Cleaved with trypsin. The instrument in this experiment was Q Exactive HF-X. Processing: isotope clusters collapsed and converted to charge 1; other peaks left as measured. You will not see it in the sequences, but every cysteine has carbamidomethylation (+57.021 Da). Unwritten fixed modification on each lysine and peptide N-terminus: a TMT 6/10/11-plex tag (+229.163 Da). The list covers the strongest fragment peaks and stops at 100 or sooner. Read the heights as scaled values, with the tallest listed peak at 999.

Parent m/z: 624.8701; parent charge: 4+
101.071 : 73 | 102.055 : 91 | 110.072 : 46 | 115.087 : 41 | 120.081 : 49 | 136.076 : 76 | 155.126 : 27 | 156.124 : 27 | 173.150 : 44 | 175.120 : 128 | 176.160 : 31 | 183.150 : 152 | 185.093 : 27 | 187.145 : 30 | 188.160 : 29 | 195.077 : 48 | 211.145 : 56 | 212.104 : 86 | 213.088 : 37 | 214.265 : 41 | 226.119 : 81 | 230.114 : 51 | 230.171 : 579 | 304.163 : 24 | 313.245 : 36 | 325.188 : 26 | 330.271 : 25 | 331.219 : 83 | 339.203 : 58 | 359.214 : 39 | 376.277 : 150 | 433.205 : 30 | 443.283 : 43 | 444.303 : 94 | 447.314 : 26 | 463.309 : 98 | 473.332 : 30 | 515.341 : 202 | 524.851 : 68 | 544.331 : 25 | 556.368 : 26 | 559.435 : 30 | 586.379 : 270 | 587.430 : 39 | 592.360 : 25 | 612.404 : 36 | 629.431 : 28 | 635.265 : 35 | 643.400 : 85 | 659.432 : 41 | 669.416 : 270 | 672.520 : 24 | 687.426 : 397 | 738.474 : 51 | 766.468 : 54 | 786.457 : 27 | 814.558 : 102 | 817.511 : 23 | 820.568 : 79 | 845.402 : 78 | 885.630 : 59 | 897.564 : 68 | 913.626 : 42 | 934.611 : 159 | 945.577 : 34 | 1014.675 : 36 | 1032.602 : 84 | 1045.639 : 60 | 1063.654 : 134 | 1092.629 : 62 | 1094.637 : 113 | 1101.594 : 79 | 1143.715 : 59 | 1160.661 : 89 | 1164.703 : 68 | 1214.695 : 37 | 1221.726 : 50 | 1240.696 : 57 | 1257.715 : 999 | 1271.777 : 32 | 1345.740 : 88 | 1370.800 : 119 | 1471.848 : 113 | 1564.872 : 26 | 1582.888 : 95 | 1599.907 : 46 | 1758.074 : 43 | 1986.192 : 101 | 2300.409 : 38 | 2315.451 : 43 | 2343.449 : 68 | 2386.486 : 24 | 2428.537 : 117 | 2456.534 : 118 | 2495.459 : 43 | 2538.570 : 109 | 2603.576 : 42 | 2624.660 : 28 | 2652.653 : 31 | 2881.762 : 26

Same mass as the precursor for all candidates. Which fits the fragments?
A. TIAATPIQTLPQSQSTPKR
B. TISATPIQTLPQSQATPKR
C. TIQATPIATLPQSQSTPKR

A = TIAATPIQTLPQSQSTPKR. b and y ions matched to peaks: 16 for A, 4 for B and 12 for C.

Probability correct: 0.99
Marked peaks:
y1 175.120
y3 629.431
y5 817.511
y6 945.577
y7 1032.602
y8 1160.661
y9 1257.715
y10 1370.800
y11 1471.848
y12 1599.907
b1 331.219
b2 444.303
b3 515.341
b4 586.379
b5 687.426
b7 897.564
y3-NH3 612.404
y9-NH3 1240.696
y12-NH3 1582.888
b5-H2O 669.416
b6-H2O 766.468
a5 659.432
int. PI-CO 183.150
int. PI 211.145
int. QT-H2O 212.104
int. PQ 226.119
int. QT 230.114
int. PIQ 339.203
int. TPK 556.368
int. STPK 643.400
immonium Q 101.071
intact tag 230.171